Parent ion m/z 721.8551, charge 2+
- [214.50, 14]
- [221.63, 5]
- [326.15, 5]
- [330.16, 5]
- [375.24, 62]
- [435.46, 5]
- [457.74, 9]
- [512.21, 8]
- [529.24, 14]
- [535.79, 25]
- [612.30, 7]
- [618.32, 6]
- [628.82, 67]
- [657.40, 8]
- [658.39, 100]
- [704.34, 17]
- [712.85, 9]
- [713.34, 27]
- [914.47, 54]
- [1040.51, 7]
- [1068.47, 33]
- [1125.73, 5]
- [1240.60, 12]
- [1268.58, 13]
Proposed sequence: GEGERPAQNEK[+72.0211]R
Estimated probability: 75%
Observed mass: 1441.696 Da
Matched peaks:
375.24  y2
457.74  y7^2
512.21  b5-NH3
529.24  b5
535.79  y8^2
618.32  y4
628.82  y10^2
712.85  precursor-H2O^2
713.34  precursor-NH3^2
914.47  y7
1068.47  b10
1240.60  a11
1268.58  b11

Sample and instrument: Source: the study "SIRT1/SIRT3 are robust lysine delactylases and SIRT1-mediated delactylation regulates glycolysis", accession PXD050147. Sample: Homo sapiens. Sample conditions: strain: HepG2; material: cells; health: hepatoblastoma; genotype: wild type; extract: lysine lactylation peptide enrichment (pan anti-Kla). Proteolytic enzyme: trypsin. Peptides were fragmented with HCD and the spectra were recorded on Q Exactive HF.